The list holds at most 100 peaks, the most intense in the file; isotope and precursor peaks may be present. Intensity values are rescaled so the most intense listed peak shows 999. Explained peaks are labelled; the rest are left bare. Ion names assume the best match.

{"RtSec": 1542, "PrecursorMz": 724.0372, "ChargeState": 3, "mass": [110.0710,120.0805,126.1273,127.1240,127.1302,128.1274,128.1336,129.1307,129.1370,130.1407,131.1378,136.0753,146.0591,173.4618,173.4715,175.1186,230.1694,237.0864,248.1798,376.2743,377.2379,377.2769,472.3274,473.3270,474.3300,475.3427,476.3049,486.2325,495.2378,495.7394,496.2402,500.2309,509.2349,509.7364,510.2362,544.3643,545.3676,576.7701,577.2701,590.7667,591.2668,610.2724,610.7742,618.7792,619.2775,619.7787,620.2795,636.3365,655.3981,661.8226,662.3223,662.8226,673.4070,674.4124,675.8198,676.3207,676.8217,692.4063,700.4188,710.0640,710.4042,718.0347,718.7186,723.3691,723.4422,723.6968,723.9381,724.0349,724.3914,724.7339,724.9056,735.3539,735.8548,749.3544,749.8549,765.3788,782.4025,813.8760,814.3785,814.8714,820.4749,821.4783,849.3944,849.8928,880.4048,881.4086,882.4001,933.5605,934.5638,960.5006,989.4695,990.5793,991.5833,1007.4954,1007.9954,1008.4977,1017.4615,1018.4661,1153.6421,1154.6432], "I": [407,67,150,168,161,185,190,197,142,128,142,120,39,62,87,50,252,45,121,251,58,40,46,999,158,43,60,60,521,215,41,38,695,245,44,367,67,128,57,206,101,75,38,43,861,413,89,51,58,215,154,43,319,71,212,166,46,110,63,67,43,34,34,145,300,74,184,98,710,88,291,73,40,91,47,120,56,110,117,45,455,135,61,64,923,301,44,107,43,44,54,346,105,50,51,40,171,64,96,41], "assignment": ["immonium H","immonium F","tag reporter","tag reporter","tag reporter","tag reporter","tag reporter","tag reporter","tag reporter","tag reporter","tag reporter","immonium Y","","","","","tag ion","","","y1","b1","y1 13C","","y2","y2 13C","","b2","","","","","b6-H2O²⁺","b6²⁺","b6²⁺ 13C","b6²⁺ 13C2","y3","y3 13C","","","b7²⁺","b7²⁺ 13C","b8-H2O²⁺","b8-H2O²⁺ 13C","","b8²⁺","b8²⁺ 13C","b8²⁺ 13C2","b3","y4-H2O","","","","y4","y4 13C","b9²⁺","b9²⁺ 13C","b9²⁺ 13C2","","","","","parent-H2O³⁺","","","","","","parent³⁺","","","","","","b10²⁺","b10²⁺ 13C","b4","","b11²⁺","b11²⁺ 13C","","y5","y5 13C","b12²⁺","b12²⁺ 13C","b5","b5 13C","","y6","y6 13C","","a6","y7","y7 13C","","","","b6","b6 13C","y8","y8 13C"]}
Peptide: (tmt)-FVC(cam)EDHYGLFEAPK(tmt)
Certainty: 99%
Could also be: none found
Molecular formula: C95[13C]8H150N20[15N]2O27S
Precursor error: -3.4 ppm
Matched intensity: 72%
Bond coverage: 13 of 13
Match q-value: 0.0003
Protein match: Protein-serine/threonine kinase (CTHT_0013820, G0S1J5)
Residues: 299-312
Organism: Chaetomium thermophilum
Precursor neutral mass: 2169.090 Da
Order not fixed by the main ion series: none

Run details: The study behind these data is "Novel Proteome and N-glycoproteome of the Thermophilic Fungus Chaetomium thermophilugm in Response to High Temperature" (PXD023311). Origin (species): Thermochaetoides thermophila. Peptides were produced with trypsin as the protease. Mass spectrometer Q Exactive Plus, fragmentation HCD.